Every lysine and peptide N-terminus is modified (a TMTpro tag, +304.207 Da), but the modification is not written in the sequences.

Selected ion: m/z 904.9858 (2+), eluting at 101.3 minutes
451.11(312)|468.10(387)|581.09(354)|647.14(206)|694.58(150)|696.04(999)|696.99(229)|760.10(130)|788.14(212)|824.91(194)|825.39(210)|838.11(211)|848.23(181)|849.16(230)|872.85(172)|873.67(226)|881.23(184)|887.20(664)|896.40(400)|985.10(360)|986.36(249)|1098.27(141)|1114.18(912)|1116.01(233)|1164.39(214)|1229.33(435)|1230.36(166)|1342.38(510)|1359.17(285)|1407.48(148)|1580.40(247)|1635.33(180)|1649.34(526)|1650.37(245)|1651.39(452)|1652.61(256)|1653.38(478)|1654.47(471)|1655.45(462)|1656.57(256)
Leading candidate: YLNEGFSGGEK
Estimated confidence: confident, 99%
Modified residues: only the fixed ones; Calculated monoisotopic mass: 1807.9602 Da; Bond coverage: 7 of 10; Neutral mass: 1807.957 Da
Ion assignments:
1114.18	y8
1229.33	b9
468.10	b1
985.10	y7
581.09	b2
451.11	y1
881.23	b5
1230.36	b9 13C
1098.27	b7-NH3

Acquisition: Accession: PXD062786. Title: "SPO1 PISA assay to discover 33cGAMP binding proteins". The biological source of the sample is Bacillus phage SPO1. The study asks which proteins in Bacillus phage SPO1-infected cell lysate bind the bacterial immune signal 3′3′-cGAMP, as part of discovering the anti-CBASS protein Acb4. Lysates were incubated with buffer, 3′3′-cGAMP or 3′3′-cGG, heated across a temperature gradient, and the soluble proteins were compared by TMT-multiplexed proteome integral solubility alteration (PISA) proteomics. Recorded for this sample: material: phage-infected cell lysate; extract: soluble protein after heat treatment (PISA); multiplexed conditions: buffer control, 3′3′-cGAMP 200 µM, 3′3′-cGG 200 µM; heat gradient 48–58 °C. Proteins were digested with trypsin. Peptides were fragmented with CID and the spectra were recorded on Orbitrap Eclipse. MS2 resolution: low (0.5 m/z tolerance).